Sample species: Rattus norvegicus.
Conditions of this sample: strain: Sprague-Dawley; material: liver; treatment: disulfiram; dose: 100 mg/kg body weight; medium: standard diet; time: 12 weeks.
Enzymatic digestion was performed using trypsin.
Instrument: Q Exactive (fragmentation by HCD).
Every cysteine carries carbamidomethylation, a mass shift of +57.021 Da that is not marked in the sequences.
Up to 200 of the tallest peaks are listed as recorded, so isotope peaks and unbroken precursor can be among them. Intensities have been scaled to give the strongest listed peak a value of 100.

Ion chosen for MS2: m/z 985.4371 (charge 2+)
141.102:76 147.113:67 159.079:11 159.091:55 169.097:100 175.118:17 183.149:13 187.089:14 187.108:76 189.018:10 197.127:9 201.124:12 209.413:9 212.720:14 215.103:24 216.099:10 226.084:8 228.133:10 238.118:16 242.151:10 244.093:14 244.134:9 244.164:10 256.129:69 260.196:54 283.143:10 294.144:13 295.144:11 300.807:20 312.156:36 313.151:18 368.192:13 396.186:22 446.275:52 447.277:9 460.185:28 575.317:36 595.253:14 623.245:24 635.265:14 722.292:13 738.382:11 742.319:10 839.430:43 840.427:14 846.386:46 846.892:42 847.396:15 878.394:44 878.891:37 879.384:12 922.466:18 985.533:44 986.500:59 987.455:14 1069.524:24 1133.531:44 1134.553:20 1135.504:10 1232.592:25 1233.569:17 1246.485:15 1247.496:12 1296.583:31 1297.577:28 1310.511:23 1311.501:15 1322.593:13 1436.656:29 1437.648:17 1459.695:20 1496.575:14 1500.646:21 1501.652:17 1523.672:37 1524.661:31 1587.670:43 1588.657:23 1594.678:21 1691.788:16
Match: DVPASGM[+15.9949]YFM[+15.9949]TYEWLK (0.99)
Chemical formula: C91H128N18O27S2; Mass error: -2.1 ppm; Intensity explained: 55%; Bond coverage: 12 of 15; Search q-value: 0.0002; Protein's organism: Rattus norvegicus
Peak identities:
147.113,y1
260.196,y2
446.275,y3
575.317,y4
738.382,y5
839.430,y6
1133.531,y8
1296.583,y9
1500.646,y11
1587.670,y12
878.394,y14++
215.103,b2
312.156,b3
922.466,y7-CH4SO
1232.592,y9-CH4SO
1436.656,y11-CH4SO
742.319,y11-NH3++
846.386,y14-CH4SO++
294.144,b3-H2O
187.108,a2
216.099,int(ASG)
238.118,int(PAS-H2O)
256.129,int(PAS)
313.151,int(PASG)
460.185,int(PASGM[+15.9949])
623.245,int(PASGM[+15.9949]Y)
159.091,imm(W)
447.277,y3 M+1
840.427,y6 M+1
846.892,y14-CH4SO++ M+1
847.396,y14-CH4SO++ M+2
878.891,y14++ M+1
1297.577,y9 M+1
1437.648,y11-CH4SO M+1
1501.652,y11 M+1